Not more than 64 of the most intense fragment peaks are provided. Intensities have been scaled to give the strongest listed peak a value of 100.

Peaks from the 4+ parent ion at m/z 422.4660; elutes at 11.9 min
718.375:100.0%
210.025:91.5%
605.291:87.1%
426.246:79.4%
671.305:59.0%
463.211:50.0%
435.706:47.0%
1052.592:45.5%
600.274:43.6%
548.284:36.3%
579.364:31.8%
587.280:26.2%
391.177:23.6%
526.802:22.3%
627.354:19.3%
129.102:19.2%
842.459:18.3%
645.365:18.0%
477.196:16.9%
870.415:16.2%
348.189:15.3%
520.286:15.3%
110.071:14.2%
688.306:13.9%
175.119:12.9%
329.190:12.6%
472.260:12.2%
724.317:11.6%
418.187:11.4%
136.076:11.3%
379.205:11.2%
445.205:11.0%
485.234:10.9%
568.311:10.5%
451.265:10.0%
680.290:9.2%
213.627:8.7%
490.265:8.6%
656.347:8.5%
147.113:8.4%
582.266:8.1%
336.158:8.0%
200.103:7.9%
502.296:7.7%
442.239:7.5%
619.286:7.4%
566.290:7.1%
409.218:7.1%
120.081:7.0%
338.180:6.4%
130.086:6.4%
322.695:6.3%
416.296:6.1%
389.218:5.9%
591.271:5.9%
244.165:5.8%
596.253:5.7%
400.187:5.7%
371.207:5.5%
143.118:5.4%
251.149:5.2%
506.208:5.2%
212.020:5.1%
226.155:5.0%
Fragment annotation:
mz,ion
110.071,imm. H
129.102,y1-18
130.086,y1-17
136.076,imm. Y
147.113,y1
200.103,AQ internal
226.155,b2
336.158,y7^2+
348.189,y4
371.207,b3-18
389.218,b3
391.177,y8-18^2+
400.187,y8^2+
435.706,y9^2+
445.205,y5-18
463.211,y5
472.260,b4-18
477.196,PYTD internal
485.234,y10^2+
490.265,b4
582.266,y6-18
587.280,b5-18
600.274,y6
605.291,b5
671.305,y7
718.375,b6
870.415,y9
Sequence: KPYTDLVAQAHN[Deamidated]GSGK, confident, 99%
Mods: deamidation on N12
Calculated monoisotopic mass: 1685.8373 Da
Cleavages seen: 12 of 15
Precursor neutral mass: 1685.835 Da

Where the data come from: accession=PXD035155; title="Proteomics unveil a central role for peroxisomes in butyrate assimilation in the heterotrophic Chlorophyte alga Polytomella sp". Species of origin: Polytomella sp. SAG 198.80. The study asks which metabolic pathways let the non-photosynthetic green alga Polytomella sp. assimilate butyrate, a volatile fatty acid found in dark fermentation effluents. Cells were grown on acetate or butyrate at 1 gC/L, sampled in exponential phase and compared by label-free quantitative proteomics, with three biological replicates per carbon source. The digest was prepared with trypsin. Acquisition instrument: Q Exactive HF.